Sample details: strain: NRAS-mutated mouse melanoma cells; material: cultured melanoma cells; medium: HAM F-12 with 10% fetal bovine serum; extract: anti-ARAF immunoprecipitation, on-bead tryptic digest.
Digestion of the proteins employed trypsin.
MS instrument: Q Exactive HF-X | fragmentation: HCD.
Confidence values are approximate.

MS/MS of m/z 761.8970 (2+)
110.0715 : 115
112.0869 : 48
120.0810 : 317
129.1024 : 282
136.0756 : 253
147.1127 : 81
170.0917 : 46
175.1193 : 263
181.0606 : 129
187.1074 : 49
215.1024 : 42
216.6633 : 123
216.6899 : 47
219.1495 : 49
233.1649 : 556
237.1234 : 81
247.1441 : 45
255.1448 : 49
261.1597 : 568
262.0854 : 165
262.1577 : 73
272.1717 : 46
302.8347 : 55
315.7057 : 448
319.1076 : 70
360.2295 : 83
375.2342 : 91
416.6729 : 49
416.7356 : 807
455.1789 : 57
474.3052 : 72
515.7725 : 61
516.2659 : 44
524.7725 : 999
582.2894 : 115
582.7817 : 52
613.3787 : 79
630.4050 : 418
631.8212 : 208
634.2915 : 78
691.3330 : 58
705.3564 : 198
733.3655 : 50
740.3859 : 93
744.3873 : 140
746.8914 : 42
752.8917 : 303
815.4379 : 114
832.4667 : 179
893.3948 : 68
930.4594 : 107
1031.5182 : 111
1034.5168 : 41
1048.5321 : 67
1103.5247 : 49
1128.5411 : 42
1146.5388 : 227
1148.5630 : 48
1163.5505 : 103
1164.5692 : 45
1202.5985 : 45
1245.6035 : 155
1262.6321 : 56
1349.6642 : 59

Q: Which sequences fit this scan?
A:
1) LFVDTDSDVRLSR 99%

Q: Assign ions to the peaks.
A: 112.0869 -> immonium R-NH3; 120.0810 -> immonium F; 175.1193 -> y1; 187.1074 -> int VD-CO; 215.1024 -> int VD; 219.1495 -> int FV-CO; 233.1649 -> a2; 247.1441 -> int FV; 261.1597 -> b2; 360.2295 -> b3; 375.2342 -> y3; 416.7356 -> y7²⁺; 515.7725 -> y9-H2O²⁺; 516.2659 -> y9-NH3²⁺; 524.7725 -> y9²⁺; 582.2894 -> y10²⁺; 613.3787 -> y5-NH3; 630.4050 -> y5; 631.8212 -> y11²⁺; 691.3330 -> b6; 705.3564 -> y12²⁺; 752.8917 -> precursor-H2O²⁺; 815.4379 -> y7-NH3; 832.4667 -> y7; 893.3948 -> b8; 930.4594 -> y8-NH3; 1031.5182 -> y9-NH3; 1048.5321 -> y9; 1146.5388 -> y10-NH3; 1148.5630 -> b10; 1163.5505 -> y10; 1245.6035 -> y11-NH3; 1262.6321 -> y11

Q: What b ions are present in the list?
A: b2, b3, b6, b8 and b10.

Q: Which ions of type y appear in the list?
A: y1, y3, y5, y7, y9, y10, y11 and y12.

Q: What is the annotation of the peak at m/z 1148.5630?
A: Peak at m/z 1148.5630, assigned b10: the first 10 residues (LFVDTDSDVR), charge 1+.

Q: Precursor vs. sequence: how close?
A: Theory gives m/z 761.8966; the error is then +0.5 ppm.